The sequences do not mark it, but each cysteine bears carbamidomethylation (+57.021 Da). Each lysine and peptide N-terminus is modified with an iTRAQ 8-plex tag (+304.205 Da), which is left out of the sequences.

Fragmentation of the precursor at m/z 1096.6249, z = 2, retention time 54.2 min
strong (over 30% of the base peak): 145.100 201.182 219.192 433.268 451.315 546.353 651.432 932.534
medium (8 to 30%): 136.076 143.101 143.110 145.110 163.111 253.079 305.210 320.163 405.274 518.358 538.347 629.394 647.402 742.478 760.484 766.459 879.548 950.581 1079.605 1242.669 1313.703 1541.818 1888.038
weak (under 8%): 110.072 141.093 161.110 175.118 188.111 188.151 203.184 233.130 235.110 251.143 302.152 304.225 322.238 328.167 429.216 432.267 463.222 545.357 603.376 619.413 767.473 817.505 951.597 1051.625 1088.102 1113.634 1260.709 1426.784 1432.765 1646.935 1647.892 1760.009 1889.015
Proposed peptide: QLTLGDFYALDLSK
Conf.: secure, 99%
Chemical formula: C87[13C]14H162N22[15N]2O29 | Calculated mass: 2191.2350 Da | Precursor error: +0.1 ppm | Matched intensity: 59% | Protein's organism: Penaeus vannamei | Neutral mass: 2191.235 Da
Assignments: 451.315 y1 | 538.347 y2 | 651.432 y3 | 766.459 y4 | 879.548 y5 | 950.581 y6 | 1113.634 y7 | 1260.709 y8 | 1432.765 y10 | 433.268 b1 | 546.353 b2 | 647.402 b3 | 760.484 b4 | 817.505 b5 | 932.534 b6 | 1079.605 b7 | 1242.669 b8 | 1313.703 b9 | 1426.784 b10 | 1541.818 b11 | 629.394 b3-H2O | 742.478 b4-H2O | 405.274 a1 | 518.358 a2 | 619.413 a3 | 1088.102 precursor-NH3++ | 136.076 immonium Y | 305.210 whole tag

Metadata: The sample was sourced from Penaeus vannamei. Sample conditions: material: hepatopancreas; treatment: white spot syndrome virus infection; time: 12 h post infection. The peptides result from digestion with trypsin. Instrument | Q Exactive HF.